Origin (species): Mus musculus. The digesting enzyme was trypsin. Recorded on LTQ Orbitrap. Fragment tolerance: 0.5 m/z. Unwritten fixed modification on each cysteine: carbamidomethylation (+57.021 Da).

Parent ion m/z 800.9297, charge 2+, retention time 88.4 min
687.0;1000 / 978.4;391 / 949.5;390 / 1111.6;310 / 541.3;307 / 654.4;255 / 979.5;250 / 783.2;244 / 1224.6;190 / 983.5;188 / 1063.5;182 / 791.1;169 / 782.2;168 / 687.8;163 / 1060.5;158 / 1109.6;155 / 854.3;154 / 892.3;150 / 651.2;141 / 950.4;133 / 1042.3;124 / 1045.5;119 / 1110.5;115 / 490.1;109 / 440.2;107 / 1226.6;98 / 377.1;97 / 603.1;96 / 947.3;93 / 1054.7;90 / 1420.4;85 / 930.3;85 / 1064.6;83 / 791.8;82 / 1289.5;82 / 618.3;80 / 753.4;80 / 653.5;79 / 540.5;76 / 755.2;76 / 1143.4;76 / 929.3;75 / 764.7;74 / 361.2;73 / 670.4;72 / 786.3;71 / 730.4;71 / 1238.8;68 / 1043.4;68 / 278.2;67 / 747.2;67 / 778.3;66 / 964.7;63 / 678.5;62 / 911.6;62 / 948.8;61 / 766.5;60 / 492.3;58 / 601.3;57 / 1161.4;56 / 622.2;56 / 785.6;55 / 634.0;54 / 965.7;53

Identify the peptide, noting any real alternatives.
* YNVLGAETVLTQMR[Label:13C(6)]: firm

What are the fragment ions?
y3 440.2, y4 541.3, y5 654.4, y6 753.4, y7 854.3, y8 983.5, y8 2+ 492.3, y9 1054.7, y10 1111.6, y11 1224.6, b2 278.2, b3 377.1, b6 618.3, b7 747.2, b10 1060.5, y12-H2O 2+ 653.5, b6-NH3 601.3, b7-NH3 730.4

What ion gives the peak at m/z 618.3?
Assignment for m/z 618.3: b6, i.e. the first 6 residues (YNVLGA), charge 1+.

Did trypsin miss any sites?
Zero missed sites.

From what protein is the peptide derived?
Heterogeneous nuclear ribonucleoprotein U-like protein 2 (Hnrnpul2, Q00PI9), residues 479 to 492.

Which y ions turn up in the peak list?
y3, y4, y5, y6, y7, y8, y9, y10 and y11.